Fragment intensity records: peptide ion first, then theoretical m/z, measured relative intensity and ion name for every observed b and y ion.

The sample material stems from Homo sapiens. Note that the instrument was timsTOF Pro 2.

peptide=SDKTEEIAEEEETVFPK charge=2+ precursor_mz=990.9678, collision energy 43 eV
244.166 100 y2
391.234 98 y3
432.209 87 b4
591.350 67 y5
690.294 66 b6
803.378 34 b7
849.435 53 y7
874.415 23 b8
1178.558 49 y10
1261.543 24 b11

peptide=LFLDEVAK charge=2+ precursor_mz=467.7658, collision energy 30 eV
261.160 58 b2
446.261 52 y4
561.288 88 y5
674.372 87 y6
821.440 100 y7

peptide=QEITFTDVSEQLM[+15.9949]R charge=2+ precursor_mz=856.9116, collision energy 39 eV
371.193 100 b3
435.238 59 y3
472.240 64 b4
619.309 69 b5
720.356 66 b6
779.372 62 y6
835.383 70 b7
878.440 52 y7
934.452 51 b8
993.467 31 y8
1094.515 51 y9
1342.631 59 y11

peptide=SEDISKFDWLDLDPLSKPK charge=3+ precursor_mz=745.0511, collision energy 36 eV
332.109 75 b3
335.218 28 y6²⁺
372.261 19 y3
392.732 100 y7²⁺
554.751 26 b9²⁺
563.329 38 y10²⁺
572.377 33 y5
669.429 24 y6
725.348 27 b12²⁺
784.456 47 y7
787.417 6 y13²⁺
807.388 30 b7
894.980 28 y15²⁺
897.540 29 y8
922.415 12 b8
951.522 35 y16²⁺
1009.036 38 y17²⁺
1012.567 13 y9
1108.495 22 b9
1125.651 23 y10

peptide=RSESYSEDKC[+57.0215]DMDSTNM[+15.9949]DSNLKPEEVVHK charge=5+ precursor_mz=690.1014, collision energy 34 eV
284.172 48 y2
373.183 31 b3
383.240 23 y3
419.227 44 y7²⁺
460.215 51 b4
483.274 18 y8²⁺
596.838 28 y10²⁺
621.756 30 b10²⁺
623.278 37 b5
640.354 100 y11²⁺
679.270 44 b11²⁺
697.867 31 y12²⁺
710.310 21 b6
740.394 20 y6
744.790 27 b12²⁺
771.385 41 y13²⁺
802.304 53 b13²⁺
828.406 36 y14²⁺
837.446 33 y7
839.353 47 b7
845.820 5 b14²⁺
878.930 35 y15²⁺
896.343 25 b15²⁺
953.365 53 b16²⁺
954.380 21 b8
979.960 19 y17²⁺
1357.532 5 b11

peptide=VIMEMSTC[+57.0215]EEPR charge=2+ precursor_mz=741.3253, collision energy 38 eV
272.172 69 y2
344.200 29 b3
473.243 100 b4
530.257 35 y4
604.283 53 b5
690.288 68 y5
791.335 63 y6
878.367 56 y7
952.394 37 b8
1009.408 65 y8
1138.450 93 y9
1269.491 27 y10

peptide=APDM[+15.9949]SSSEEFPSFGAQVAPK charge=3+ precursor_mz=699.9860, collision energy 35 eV
244.166 79 y2
284.124 88 b3
409.232 67 y8²⁺
414.271 21 y4
501.274 77 y10²⁺
542.330 58 y5
574.809 61 y11²⁺
605.224 28 b6
613.367 47 y6
670.388 100 y7
692.256 66 b7
817.457 37 y8
821.298 91 b8
904.489 77 y9
950.341 92 b9
1001.541 82 y10
1097.409 32 b10
1148.610 54 y11
1281.494 36 b12